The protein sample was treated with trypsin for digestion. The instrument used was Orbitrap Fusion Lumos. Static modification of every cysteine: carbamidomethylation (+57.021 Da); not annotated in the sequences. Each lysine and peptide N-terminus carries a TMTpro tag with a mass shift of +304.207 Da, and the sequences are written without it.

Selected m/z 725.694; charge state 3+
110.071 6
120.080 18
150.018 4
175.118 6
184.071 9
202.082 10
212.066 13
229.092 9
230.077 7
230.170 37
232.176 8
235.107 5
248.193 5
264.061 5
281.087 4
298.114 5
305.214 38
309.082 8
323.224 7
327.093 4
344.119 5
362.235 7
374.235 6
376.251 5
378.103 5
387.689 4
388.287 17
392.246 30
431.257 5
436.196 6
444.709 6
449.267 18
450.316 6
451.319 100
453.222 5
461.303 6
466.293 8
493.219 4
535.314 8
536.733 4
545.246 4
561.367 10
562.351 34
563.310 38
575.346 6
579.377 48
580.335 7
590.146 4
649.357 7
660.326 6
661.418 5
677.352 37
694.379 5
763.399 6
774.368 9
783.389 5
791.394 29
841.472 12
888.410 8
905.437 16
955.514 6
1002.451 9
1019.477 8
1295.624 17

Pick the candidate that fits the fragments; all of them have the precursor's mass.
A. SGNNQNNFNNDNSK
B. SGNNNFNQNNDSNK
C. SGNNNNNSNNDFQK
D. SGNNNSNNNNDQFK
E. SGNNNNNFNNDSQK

Chosen: C (SGNNNNNSNNDFQK).

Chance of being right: 99%
Peak annotations:
| m/z | ion |
|---|---|
| 451.319 | y1 |
| 579.377 | y2 |
| 563.310 | b3 |
| 305.214 | tag ion |
| 677.352 | b4 |
| 562.351 | y2-NH3 |
| 392.246 | b1 |
| 791.394 | b5 |
| 120.080 | imm(F) |
| 449.267 | b2 |
| 905.437 | b6 |
| 841.472 | y4 |
| 561.367 | y2-H2O |
| 202.082 | int NS |
| 229.092 | int NN |
| 1002.451 | b7-NH3 |
| 184.071 | int NS-H2O |
| 774.368 | b5-NH3 |
| 535.314 | a3 |
| 1019.477 | b7 |
| 888.410 | b6-NH3 |
| 230.077 | int ND |
| 649.357 | a4 |
| 763.399 | a5 |
| 660.326 | b4-NH3 |
| 955.514 | y5 |
| 431.257 | b2-H2O |
| 344.119 | int NND |